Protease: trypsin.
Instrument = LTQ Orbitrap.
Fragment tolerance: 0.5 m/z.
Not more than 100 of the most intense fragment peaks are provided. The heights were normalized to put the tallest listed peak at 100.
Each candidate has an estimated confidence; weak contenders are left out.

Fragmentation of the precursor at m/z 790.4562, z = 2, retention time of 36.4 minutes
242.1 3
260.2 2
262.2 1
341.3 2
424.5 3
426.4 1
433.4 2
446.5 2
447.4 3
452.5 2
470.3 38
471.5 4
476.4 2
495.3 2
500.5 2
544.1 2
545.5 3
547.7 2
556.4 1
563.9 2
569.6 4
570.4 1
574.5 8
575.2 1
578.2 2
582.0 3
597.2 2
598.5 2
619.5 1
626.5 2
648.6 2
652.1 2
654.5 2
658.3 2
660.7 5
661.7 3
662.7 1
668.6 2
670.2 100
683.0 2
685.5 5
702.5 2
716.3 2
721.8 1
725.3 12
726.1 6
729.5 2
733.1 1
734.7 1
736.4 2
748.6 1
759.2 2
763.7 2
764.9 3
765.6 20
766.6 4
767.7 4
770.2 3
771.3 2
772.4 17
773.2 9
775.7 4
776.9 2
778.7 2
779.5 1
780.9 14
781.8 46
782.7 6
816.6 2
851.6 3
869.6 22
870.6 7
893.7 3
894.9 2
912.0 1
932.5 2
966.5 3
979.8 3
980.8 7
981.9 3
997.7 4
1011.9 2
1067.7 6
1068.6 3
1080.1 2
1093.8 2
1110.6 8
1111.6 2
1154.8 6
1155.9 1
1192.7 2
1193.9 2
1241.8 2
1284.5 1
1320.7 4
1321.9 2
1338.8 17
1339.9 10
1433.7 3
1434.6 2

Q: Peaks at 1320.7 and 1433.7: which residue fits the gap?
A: Gap: 113.0 | Match: leucine or isoleucine (L/I) | Residue mass: 113.1

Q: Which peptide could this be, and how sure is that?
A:
1. (ac)-AQPSSSSKPVVPLLK (0.99)

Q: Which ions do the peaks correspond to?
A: 670.2 [y13^2+]; 781.8 [parent-H2O^2+]; 470.3 [y4]; 765.6 [y7]; 1338.8 [y13]; 725.3 [y14-H2O^2+ or y14-NH3^2+]; 1339.9 [y13 isotope]; 1110.6 [b11]; 980.8 [y9]; 1067.7 [y10]; 1154.8 [y11]; 471.5 [y4 isotope]; 569.6 [y5]; 766.6 [y7 isotope]; 1320.7 [b13]; 981.9 [y9 isotope]; 1068.6 [y10 isotope]; 447.4 [y8^2+]; 1433.7 [b14]; 893.7 [y8]; 1434.6 [b14 isotope]; 1111.6 [b11 isotope]; 452.5 [y4-H2O]; 260.2 [y2]; 1241.8 [y12]; 1155.9 [y11 isotope]

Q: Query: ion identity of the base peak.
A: mz=670.2; ion=y13^2+; description=the last 13 residues (PSSSSKPVVPLLK), charge 2+